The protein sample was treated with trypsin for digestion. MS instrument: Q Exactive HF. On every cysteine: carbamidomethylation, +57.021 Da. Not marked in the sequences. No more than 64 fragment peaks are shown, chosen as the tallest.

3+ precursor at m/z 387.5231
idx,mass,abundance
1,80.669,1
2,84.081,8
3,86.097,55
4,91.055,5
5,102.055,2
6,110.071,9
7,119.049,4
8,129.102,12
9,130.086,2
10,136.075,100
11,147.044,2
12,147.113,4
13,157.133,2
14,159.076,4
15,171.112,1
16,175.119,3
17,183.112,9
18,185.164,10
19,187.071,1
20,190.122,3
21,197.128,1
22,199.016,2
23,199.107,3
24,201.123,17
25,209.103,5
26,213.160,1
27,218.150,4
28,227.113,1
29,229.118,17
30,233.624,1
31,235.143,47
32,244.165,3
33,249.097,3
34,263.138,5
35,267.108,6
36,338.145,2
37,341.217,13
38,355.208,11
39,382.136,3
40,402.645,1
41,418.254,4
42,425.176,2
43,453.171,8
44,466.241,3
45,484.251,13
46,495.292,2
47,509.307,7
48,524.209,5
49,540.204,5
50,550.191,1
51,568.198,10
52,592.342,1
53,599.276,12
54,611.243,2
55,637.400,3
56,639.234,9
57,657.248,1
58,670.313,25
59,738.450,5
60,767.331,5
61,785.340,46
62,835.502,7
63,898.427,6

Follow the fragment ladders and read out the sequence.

The precursor's neutral mass is 1159.547 Da, given m/z 387.5231 and charge 3+.

Reading from the C-terminal end, the y series starts at water plus a proton (19.018):
y1 147.113: +128.095 = K
y2 218.150: +71.037 = A
y3 355.208: +137.058 = H
y4 484.251: +129.043 = E
y5 599.276: +115.025 = D
y6 670.313: +71.037 = A
y7 785.340: +115.027 = D
y8 898.427: +113.087 = L/I
Step from the last y ion to MH+: 262.13 = possibly V + Y

Putting the steps together: [gap 262.13]LDADEHAK. This is not a full sequence. L is written for L/I.

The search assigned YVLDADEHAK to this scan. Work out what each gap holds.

The gap of 262.13 is YV, calculated 262.132.
Peptide mass: 1159.551 Da (calculated).

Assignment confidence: confident
Peak assignments:
136.075	immonium Y
86.097	immonium L/I
235.143	a2
785.340	y7
670.313	y6
201.123	y2-17
484.251	y4
129.102	y1-18
599.276	y5
355.208	y3
185.164	int(VL-28)
110.071	immonium H
84.081	immonium K-17
453.171	int(ADEH)
898.427	y8
267.108	int(EH)
767.331	y7-18
263.138	b2
209.103	int(HA)
147.113	y1
218.150	y2
159.076	int(DA-28)
466.241	y4-18
382.136	int(DEH)
249.097	int(EH-18)
338.145	int(EHA)
130.086	y1-17
102.055	immonium E
213.160	int(VL)
233.624	y4-18^2
187.071	int(DA)
Probable second peptide in the scan: VEVPTKPAPPK (3+), giving b2 229.118, y2 244.165, y3 341.217, y5 509.307, y6 637.400, y7 738.450, y8 835.502